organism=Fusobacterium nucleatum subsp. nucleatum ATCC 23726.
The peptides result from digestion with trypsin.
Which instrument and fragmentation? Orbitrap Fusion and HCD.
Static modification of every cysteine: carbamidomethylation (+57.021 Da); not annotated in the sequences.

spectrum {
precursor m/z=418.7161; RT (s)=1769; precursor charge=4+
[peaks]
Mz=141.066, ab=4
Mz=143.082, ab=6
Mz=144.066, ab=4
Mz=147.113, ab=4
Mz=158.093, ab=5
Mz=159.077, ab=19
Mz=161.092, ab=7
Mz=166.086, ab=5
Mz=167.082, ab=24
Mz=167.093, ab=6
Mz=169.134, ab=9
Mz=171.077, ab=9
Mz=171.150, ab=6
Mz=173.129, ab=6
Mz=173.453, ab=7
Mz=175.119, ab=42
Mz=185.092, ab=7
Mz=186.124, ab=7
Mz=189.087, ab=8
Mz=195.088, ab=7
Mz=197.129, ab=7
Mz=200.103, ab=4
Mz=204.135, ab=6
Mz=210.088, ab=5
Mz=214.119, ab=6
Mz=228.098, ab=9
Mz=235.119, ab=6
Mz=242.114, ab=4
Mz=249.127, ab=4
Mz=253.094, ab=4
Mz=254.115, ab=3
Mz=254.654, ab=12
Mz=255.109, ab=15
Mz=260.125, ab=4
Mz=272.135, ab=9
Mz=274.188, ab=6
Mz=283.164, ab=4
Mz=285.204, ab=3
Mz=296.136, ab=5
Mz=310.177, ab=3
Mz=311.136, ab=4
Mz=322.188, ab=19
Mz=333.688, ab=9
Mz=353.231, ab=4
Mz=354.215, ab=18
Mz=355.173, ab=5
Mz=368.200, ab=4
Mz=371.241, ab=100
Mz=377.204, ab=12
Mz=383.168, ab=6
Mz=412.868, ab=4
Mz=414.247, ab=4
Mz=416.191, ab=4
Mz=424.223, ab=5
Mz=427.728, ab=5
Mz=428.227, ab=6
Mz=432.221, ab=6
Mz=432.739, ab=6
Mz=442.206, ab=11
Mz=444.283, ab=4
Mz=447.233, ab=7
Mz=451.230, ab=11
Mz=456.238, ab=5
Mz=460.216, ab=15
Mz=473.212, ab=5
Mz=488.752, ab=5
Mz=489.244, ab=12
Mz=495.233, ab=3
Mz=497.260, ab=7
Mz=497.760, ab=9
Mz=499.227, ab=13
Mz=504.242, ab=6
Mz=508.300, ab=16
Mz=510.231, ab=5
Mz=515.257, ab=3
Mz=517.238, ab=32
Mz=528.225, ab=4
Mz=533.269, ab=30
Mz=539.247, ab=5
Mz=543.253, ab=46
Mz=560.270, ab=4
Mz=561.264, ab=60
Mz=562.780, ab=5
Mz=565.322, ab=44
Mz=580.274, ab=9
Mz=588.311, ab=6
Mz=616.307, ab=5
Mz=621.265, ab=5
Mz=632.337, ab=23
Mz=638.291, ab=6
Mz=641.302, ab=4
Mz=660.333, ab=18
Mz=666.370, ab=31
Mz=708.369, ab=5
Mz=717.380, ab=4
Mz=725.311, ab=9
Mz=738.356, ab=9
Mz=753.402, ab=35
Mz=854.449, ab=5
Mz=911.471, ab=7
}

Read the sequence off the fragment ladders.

Precursor m/z 418.7161 at 4+ works out to 1670.835 Da neutral mass.

The y series is read from the C-terminus and starts from water plus a proton (19.018):
y1 175.119: +156.101 = R
y2 274.188: +99.069 = V
y3 371.241: +97.053 = P
y4 508.300: +137.059 = H
y5 565.322: +57.022 = G
y6 666.370: +101.048 = T
y7 753.402: +87.032 = S
y8 854.449: +101.047 = T
y9 911.471: +57.022 = G
MH+ exceeds the last y ion by 760.37, corresponding to a gap, left open

The b series is read from the N-terminus and starts from a proton (1.007):
b2 272.135: +271.128 = a gap consistent with D + R
b4 460.216: +188.081 = a gap consistent with G + M, or S + T
b5 561.264: +101.048 = T
b6 660.333: +99.069 = V

Given the precursor mass, the b ion at 660.333 and the y ion at 911.471 break bonds that are 101.05 apart: T

Partial sequence: [271.128][188.081]TVTGTSTGHPVR.

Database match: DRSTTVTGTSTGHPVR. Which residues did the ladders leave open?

- DR: calculated 271.128, observed 271.128
- ST: calculated 188.080, observed 188.081
The whole peptide comes to 1670.834 Da, against 1670.835 measured.

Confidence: very strong, 99%
Fragment matches:
internal-TG-H2O 141.066
y1-NH3+ 158.093
internal-TG 159.077
internal-ST-CO 161.092
internal-GH-CO 167.093
internal-PV-CO 169.134
internal-ST-H2O 171.077
y1+ 175.119
y3++ 186.124
internal-ST 189.087
internal-GH 195.088
internal-PV 197.129
internal-HP 235.119
internal-TGT-H2O 242.114
y4++ 254.654
b2-NH3+ 255.109
internal-TGT 260.125
b2+ 272.135
y2+ 274.188
y5++ 283.164
internal-TGH 296.136
y6++ 333.688
y3-H2O+ 353.231
y3-NH3+ 354.215
y7-H2O++ 368.200
y3+ 371.241
y7++ 377.204
internal-STGH 383.168
y8++ 427.728
a4+ 432.221
b4-H2O+ 442.206
y9-H2O++ 447.233
y9++ 456.238
b4+ 460.216
b10-NH3++ 495.233
y10-H2O++ 497.760
y4+ 508.300
a5+ 533.269
b5-H2O+ 543.253
b5+ 561.264
y5+ 565.322
a6+ 632.337
b6+ 660.333
y6+ 666.370
y7+ 753.402
y8+ 854.449
y9+ 911.471